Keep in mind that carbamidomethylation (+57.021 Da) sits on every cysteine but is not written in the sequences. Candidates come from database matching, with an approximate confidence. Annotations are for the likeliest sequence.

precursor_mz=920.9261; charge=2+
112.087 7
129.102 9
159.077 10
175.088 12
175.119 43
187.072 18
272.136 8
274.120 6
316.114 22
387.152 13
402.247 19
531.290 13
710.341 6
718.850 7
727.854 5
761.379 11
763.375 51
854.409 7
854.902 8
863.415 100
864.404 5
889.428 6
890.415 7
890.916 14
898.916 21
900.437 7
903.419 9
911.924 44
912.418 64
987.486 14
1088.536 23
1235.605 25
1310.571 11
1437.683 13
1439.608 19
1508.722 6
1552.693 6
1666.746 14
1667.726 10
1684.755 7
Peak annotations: y1 +R at 175.119; y3 +LN at 402.247; y4 +E at 531.290; y6 +TE at 761.379; y11 2+ at 727.854; y12 2+ +A at 763.375; y14 2+ +AE at 863.415; b2 +DA at 187.072; b3 +E at 316.114; b4 +A at 387.152; b11 at 1310.571; b12 +E at 1439.608; b13 +L at 1552.693; b14 +N at 1666.746; y2-NH3 at 272.136; y8-NH3 at 987.486; y9-NH3 at 1088.536; y10-NH3 at 1235.605; y11-NH3 at 1437.683; y11-H2O 2+ at 718.850; y12-NH3 at 1508.722; y14-H2O 2+ at 854.409; y14-NH3 2+ at 854.902; a2 at 159.077; precursor-H2O 2+ at 911.924; precursor-NH3 2+ at 912.418; internal-AW(ox) at 274.120; imm. R-NH3 at 112.087
Rank 1: DAEAW(ox)FTSRTEELNR (prob. 0.75)
Precursor neutral mass: 1839.838 Da

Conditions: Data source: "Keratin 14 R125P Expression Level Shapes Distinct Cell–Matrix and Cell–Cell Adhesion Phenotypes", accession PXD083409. The specimen is from Homo sapiens. Experimental condition: material: integrin adhesion complexes from keratinocytes; time: 72 h culture; extract: DTBP-crosslinked integrin adhesion complex isolation, in-gel trypsin digestion. Proteins were subjected to digestion with trypsin. Instrument used: Q Exactive HF.